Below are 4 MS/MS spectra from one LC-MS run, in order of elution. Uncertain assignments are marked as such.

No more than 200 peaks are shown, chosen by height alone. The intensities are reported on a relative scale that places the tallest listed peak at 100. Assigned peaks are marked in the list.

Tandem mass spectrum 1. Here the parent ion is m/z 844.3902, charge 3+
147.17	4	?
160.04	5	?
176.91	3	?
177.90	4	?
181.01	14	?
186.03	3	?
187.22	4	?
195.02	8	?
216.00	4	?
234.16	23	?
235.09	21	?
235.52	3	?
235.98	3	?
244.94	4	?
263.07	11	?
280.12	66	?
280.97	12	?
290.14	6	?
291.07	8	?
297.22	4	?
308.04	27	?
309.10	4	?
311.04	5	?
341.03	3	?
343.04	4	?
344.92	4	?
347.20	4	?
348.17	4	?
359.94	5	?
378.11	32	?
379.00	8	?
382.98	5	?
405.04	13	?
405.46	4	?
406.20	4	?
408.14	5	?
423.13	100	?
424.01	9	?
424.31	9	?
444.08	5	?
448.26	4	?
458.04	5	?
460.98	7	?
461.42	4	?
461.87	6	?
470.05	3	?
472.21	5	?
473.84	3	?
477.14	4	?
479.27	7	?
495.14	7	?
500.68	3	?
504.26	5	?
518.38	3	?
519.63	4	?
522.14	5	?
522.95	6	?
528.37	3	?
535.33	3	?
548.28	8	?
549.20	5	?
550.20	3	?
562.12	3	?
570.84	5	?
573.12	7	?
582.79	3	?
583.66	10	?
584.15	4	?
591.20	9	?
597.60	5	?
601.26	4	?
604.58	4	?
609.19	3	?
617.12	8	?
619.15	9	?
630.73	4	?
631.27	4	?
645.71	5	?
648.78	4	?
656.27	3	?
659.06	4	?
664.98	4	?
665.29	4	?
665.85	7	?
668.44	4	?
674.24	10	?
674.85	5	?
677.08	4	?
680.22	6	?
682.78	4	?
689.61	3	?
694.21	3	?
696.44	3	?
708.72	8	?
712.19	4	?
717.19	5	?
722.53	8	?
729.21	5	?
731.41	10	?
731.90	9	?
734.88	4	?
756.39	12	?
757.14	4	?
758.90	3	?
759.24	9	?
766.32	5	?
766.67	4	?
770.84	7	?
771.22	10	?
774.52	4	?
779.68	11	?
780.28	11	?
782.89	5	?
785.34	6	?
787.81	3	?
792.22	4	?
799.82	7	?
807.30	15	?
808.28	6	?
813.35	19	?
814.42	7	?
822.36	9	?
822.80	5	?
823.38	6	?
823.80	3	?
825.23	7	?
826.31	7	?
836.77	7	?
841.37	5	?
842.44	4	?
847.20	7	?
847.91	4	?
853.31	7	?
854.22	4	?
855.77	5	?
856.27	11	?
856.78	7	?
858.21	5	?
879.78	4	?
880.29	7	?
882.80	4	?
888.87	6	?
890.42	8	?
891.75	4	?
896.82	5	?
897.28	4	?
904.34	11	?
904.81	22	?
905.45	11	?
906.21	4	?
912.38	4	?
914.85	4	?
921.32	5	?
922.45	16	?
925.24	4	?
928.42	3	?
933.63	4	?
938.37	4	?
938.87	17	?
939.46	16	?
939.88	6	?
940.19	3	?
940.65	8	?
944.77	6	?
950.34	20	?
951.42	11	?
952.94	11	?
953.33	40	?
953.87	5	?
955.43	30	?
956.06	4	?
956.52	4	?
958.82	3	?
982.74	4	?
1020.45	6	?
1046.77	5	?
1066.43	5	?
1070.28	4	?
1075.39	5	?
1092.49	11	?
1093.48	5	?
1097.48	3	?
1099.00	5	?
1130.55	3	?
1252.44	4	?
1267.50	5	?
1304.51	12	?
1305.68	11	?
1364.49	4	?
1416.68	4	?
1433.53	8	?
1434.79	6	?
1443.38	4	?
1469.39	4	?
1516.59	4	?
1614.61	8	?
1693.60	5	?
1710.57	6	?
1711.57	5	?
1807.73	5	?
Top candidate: no reliable match
Observed mass: 2530.149 Da

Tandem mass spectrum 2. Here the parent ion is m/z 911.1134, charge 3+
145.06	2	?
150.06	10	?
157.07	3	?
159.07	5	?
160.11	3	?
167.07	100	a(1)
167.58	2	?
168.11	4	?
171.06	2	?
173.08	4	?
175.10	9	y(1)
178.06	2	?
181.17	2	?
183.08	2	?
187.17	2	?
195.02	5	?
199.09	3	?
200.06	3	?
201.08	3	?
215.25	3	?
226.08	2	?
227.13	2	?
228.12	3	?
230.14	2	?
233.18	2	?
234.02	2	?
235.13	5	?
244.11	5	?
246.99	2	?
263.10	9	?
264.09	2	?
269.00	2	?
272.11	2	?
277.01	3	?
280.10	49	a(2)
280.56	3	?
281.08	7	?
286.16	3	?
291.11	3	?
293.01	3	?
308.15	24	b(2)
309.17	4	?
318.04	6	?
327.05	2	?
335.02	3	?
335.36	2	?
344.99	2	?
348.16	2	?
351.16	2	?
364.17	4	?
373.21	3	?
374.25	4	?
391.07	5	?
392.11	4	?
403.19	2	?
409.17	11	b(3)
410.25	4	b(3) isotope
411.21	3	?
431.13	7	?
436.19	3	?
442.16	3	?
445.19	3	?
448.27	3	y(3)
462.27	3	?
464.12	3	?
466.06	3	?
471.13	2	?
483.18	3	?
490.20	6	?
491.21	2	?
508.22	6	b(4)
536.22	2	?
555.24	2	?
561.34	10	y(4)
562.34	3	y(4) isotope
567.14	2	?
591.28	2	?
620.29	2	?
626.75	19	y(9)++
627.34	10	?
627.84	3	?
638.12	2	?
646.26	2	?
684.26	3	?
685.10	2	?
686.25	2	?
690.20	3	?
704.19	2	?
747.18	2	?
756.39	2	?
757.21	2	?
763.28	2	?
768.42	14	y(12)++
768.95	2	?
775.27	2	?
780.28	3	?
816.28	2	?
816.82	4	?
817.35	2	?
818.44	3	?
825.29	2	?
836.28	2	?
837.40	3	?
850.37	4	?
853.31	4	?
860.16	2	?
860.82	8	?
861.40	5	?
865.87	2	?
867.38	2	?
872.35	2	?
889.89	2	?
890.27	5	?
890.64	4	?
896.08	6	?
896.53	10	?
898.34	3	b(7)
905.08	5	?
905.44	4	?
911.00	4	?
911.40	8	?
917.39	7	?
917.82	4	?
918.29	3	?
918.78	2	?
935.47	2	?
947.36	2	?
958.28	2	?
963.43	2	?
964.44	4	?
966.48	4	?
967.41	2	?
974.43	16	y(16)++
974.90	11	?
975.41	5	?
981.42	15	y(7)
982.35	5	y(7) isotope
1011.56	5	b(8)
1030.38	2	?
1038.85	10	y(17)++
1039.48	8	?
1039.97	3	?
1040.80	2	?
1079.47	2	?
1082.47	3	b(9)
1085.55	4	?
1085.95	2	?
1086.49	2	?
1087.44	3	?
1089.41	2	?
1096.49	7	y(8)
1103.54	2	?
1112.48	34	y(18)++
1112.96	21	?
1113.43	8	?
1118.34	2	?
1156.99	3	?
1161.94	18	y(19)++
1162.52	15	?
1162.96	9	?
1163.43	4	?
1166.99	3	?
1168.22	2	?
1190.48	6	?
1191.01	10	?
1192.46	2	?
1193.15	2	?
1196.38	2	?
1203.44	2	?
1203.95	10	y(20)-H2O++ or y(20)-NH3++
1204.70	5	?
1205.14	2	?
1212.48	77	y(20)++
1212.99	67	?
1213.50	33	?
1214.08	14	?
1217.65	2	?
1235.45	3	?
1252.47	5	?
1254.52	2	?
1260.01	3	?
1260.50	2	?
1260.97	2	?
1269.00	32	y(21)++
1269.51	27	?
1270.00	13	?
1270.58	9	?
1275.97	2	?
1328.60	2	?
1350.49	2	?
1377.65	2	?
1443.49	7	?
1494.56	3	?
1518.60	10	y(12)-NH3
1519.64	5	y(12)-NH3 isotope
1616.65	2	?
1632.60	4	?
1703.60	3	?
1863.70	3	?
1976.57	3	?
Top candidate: H(+57.02)LTVFENLANPADRDQYELLC(+57.02)R
Posterior probability: 0.70
Not ruled out: (+57.02)-HLTVFENLANPADRDQYELLC(+57.02)R, probability 0.20
Observed mass: 2730.318 Da

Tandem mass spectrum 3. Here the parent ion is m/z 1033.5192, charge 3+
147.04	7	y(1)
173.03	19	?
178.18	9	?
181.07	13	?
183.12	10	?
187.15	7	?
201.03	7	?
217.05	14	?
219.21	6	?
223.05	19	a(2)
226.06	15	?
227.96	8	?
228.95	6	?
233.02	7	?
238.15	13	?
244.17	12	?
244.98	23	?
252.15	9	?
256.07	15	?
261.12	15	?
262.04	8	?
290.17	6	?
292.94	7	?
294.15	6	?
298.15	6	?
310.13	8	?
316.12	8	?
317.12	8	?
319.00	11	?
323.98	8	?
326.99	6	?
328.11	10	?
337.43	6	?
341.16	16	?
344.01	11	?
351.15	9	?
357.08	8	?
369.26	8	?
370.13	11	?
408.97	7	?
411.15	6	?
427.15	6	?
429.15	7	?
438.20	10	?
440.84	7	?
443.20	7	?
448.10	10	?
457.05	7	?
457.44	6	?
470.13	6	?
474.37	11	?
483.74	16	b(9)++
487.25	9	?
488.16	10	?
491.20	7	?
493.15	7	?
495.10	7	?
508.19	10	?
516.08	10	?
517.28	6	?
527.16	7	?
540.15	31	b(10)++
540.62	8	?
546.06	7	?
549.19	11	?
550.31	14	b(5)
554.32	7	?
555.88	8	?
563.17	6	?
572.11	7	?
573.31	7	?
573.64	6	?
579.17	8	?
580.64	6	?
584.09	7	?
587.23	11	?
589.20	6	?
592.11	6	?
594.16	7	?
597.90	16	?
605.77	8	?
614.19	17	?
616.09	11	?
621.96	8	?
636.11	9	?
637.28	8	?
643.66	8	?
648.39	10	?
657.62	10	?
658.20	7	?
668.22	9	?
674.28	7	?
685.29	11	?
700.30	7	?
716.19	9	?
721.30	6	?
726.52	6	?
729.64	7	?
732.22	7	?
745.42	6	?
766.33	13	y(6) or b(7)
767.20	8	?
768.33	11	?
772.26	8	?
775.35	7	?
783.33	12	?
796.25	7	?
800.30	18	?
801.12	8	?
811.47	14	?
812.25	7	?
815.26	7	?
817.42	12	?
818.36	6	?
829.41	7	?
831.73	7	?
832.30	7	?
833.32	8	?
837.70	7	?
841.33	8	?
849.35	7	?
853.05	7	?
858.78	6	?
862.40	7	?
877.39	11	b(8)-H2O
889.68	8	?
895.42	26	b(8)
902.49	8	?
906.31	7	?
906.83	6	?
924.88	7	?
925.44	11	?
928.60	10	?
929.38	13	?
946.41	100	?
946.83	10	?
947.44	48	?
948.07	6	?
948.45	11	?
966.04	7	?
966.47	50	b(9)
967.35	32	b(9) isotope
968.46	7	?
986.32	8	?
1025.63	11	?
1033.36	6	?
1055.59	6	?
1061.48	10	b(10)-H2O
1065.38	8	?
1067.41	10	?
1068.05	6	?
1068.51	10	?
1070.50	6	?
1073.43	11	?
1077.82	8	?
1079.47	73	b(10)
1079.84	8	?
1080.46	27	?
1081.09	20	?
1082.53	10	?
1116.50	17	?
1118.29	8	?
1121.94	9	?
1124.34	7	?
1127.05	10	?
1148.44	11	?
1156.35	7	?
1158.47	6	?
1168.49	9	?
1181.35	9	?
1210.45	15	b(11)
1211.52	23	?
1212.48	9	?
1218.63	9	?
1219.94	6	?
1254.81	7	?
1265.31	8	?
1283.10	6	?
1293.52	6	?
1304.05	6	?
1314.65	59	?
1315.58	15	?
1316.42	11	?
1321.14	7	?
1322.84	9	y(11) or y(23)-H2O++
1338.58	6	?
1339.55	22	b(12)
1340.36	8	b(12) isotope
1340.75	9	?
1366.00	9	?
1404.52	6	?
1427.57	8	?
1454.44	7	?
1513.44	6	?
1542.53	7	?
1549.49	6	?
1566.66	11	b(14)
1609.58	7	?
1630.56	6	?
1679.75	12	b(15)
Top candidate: HLEGLSEEAIMELNLPTGIPM(+57.02)VYELDK
Posterior probability: 0.65
Not ruled out: HLEGLSEEAIMELNLPTGIPMVYE(+57.02)LDK, probability 0.05
Observed mass: 3097.536 Da

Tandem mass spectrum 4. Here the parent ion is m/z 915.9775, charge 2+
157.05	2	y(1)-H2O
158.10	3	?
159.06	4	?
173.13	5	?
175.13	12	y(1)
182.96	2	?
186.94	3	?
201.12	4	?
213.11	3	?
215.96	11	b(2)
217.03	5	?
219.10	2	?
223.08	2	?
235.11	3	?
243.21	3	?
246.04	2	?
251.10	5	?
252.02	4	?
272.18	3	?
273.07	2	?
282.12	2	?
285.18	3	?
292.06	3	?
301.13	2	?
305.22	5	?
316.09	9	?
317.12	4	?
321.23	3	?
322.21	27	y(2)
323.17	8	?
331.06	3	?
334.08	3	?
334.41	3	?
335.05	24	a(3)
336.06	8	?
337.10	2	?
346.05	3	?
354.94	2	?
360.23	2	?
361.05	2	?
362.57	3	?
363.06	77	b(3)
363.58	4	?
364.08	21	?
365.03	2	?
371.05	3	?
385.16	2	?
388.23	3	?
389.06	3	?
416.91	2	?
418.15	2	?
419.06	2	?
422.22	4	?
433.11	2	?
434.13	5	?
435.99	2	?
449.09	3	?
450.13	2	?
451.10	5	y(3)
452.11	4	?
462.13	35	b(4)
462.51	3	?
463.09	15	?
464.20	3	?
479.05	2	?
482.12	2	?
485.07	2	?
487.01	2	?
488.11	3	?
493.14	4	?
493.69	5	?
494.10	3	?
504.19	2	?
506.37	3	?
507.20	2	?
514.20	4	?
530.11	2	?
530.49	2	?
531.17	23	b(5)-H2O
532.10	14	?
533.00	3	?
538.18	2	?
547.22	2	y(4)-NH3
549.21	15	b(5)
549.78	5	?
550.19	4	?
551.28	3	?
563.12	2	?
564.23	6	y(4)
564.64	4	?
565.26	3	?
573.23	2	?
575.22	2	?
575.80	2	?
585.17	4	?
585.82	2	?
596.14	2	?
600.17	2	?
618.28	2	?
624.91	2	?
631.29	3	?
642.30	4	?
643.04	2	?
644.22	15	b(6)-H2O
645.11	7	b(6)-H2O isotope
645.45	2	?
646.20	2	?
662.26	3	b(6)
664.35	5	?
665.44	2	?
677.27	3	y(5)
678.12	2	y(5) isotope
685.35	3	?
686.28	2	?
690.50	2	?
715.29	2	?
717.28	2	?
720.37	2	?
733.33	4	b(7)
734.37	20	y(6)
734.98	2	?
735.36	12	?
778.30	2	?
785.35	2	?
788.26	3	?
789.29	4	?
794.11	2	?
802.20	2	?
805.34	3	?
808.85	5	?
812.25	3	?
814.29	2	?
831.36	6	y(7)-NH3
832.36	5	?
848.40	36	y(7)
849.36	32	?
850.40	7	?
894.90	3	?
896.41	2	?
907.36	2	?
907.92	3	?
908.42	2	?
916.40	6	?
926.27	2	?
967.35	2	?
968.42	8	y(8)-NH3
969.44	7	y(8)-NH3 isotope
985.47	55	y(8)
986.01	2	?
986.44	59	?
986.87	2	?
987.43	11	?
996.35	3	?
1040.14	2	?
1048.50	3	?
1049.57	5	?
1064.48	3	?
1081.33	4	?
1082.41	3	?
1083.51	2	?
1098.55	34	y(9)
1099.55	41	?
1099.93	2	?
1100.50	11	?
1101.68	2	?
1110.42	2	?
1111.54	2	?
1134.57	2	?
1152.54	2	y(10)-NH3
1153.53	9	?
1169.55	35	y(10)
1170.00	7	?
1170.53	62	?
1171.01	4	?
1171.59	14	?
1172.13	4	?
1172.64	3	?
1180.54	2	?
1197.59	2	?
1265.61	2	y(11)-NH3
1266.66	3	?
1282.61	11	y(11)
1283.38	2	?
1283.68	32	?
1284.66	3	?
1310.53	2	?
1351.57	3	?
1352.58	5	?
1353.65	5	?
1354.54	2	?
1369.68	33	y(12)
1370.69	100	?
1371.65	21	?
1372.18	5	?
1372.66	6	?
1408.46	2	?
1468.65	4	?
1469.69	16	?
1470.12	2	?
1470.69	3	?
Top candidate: (+43.01)-GDFVSLALHNGLLEFR
Posterior probability: 0.85
Intensity explained: 36% | Observed mass: 1829.940 Da

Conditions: The digesting enzyme was trypsin. Dissociation method: HCD. Fragment masses are of low resolution, good to about 0.5 m/z.